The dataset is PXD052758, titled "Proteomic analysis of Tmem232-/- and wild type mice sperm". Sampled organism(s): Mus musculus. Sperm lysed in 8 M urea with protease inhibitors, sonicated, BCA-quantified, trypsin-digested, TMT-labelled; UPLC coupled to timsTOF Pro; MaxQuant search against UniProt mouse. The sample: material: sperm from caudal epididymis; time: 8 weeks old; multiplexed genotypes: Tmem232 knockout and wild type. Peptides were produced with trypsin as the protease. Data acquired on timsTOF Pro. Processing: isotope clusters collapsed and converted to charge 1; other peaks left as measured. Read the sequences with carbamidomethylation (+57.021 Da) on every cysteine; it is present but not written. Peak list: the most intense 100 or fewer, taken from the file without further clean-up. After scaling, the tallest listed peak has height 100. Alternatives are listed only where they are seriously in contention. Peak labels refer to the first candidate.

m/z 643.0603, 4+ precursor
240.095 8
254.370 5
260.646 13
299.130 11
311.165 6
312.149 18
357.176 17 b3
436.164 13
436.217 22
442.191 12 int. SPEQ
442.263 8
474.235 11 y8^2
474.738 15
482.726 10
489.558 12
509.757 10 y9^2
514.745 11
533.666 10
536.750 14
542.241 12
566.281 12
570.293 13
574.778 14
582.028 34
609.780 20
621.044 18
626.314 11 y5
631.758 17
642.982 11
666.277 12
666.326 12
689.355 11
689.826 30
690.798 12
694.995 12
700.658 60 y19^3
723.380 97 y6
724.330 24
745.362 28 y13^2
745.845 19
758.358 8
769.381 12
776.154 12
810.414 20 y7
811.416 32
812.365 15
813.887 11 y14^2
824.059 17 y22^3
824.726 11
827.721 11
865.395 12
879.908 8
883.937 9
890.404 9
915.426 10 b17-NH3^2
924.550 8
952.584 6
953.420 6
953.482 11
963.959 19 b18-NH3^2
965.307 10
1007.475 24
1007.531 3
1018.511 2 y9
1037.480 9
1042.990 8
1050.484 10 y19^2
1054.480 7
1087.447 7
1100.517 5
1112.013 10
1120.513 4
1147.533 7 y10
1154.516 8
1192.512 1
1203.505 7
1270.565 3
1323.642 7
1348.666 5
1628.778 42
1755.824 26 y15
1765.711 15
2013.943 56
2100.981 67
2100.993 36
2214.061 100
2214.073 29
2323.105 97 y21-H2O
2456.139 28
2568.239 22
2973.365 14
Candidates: {"VEQLSSGLEHDNLEAHSPEQPPR": "99%"}
Modifications: none
Chemical formula: C108H169N33O40
Monoisotopic mass: 2568.2205 Da
Share of listed intensity explained: 29%
Backbone bonds with an ion: 12 of 22